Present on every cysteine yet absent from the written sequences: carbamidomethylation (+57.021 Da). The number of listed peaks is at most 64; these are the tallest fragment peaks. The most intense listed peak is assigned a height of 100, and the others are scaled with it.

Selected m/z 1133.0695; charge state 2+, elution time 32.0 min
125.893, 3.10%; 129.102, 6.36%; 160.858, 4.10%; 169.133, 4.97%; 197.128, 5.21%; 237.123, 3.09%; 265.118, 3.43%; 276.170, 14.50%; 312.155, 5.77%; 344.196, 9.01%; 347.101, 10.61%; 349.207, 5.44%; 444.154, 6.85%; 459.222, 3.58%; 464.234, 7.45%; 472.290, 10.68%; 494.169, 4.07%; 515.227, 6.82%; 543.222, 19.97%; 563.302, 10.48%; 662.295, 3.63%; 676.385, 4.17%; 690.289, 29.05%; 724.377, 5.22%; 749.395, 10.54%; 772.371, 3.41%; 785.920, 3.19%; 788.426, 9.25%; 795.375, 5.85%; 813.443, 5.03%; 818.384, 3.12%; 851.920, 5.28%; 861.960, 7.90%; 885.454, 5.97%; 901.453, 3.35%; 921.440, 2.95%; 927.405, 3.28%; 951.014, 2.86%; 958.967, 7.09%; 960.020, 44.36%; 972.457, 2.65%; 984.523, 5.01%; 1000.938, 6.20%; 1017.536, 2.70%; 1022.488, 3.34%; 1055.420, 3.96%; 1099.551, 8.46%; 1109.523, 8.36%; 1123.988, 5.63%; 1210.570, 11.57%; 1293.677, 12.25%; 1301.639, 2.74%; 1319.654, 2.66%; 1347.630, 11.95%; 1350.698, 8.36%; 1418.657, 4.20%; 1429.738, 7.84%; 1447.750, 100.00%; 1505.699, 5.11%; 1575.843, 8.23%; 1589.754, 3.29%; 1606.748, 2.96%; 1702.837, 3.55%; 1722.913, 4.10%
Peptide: ACDPVFKPGPPTNAHIVDTTK
Confidence in the match: 99%
Mods: only the fixed ones
Molecular formula: C100H157N27O31S
Theoretical neutral mass: 2264.1260 Da
Intensity explained: 76%
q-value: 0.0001
Observed mass: 2264.124 Da
Explained peaks: y14 = 1447.750 | y18++ = 960.020 | b6 = 690.289 | b5 = 543.222 | int. FK = 276.170 | y12 = 1293.677 | int. PVFK = 472.290 | b3 = 347.101 | y5 = 563.302 | y15++ = 788.426 | int. PVF = 344.196 | y13 = 1350.698 | y15 = 1575.843 | y16++ = 861.960 | y14-H2O = 1429.738 | y4 = 464.234 | b18++ = 958.967 | b4 = 444.154 | a5 = 515.227 | y1-H2O = 129.102 | b15++ = 795.375 | int. DPV = 312.155 | y3 = 349.207 | b16++ = 851.920 | y14++ = 724.377 | int. PV = 197.128 | y7 = 813.443 | int. PV-CO = 169.133 | y6 = 676.385 | y16 = 1722.913 | a6 = 662.295 | int. DPVF = 459.222 | b16 = 1702.837 | b17++ = 901.453 | b15 = 1589.754 | b7 = 818.384 | y18-H2O++ = 951.014 | y19++ = 1017.536 | b9 = 972.457

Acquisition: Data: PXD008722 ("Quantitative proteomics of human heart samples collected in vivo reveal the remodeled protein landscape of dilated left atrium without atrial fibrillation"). Sample source (organism): Homo sapiens. Sample conditions: material: right atrium biopsy; clinical group: mitral valve regurgitation; fraction: 2. Enzyme used for proteolysis: trypsin. Instrument: Q Exactive, HCD.